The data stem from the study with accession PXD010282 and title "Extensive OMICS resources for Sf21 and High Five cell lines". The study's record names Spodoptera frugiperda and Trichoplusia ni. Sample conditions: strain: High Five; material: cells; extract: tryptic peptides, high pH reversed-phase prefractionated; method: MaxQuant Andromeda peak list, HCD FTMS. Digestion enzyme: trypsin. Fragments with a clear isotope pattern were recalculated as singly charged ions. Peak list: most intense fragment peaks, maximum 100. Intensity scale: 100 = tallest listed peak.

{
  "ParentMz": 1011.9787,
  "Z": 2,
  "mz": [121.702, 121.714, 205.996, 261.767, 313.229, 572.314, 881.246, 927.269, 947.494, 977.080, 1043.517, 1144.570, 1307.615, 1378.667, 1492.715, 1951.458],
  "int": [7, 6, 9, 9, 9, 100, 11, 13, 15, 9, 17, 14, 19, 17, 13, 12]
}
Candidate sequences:
1) KEIC[Carbamidomethyl]NAYTELNDPATQR (90%)
Formula: C84H135N25O31S; Calculated monoisotopic mass: 2021.9477 Da; Intensity explained: 64%; Backbone bonds with an ion: 6 of 16; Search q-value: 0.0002; Measured neutral mass: 2021.943 Da; Order taken from the database: K1-C4, E9-D12, P13-R17
Annotated peaks: y5 = 572.314, y9 = 1043.517, y10 = 1144.570, y11 = 1307.615, y12 = 1378.667, y13 = 1492.715